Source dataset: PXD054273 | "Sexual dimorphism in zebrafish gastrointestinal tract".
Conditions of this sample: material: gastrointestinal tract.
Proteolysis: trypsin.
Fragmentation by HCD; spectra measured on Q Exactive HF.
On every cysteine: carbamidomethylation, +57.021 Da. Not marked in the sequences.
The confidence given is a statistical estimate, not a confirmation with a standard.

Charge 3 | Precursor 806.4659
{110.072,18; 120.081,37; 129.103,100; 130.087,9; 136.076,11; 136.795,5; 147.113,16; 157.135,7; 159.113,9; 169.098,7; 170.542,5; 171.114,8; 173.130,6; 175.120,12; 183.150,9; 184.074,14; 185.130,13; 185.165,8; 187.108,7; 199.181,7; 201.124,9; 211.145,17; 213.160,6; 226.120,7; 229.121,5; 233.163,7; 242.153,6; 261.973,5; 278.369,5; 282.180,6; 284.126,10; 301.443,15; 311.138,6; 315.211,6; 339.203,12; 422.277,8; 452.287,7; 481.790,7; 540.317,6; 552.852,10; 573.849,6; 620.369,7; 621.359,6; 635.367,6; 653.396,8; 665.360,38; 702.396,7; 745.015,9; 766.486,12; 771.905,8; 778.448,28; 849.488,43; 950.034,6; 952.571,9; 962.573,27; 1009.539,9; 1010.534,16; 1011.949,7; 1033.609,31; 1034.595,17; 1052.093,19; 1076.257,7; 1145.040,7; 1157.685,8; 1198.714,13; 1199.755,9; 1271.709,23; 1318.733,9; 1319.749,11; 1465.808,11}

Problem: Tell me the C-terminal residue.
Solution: Lysine, written K.

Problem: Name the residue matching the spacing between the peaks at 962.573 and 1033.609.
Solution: They sit 71.036 apart, and that matches alanine (A) (residue mass 71.037).

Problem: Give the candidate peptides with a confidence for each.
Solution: SVKPQILSVFGDIALAIGGEFKK, probability 99%

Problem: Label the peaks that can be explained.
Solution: 147.113: y1+, 422.277: y3+, 665.360: y6+, 778.448: y7+, 849.488: y8+, 962.573: y9+, 481.790: y9++, 1033.609: y10+, 573.849: y11++, 1318.733: y13+, 1465.808: y14+, 1052.093: y20++, 187.108: b2+, 540.317: b5+, 653.396: b6+, 766.486: b7+, 952.571: b9+, 1271.709: b12+, 129.103: y1-H2O+, 130.087: y1-NH3+, 169.098: b2-H2O+, 159.113: a2+, 157.135: internal IA-CO, 171.114: internal IG, 173.130: internal LS-CO, 185.130: internal IA, 201.124: internal LS, 226.120: internal PQ, 229.121: internal DI, 242.153: internal QI, 339.203: internal PQI, 452.287: internal PQIL, 120.081: imm(F)

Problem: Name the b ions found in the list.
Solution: b2, b5, b6, b7, b9 and b12.

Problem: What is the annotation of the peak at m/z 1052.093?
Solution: m/z 1052.093 is assigned as y20++, that is, the last 20 residues (PQILSVFGDIALAIGGEFKK), charge 2+.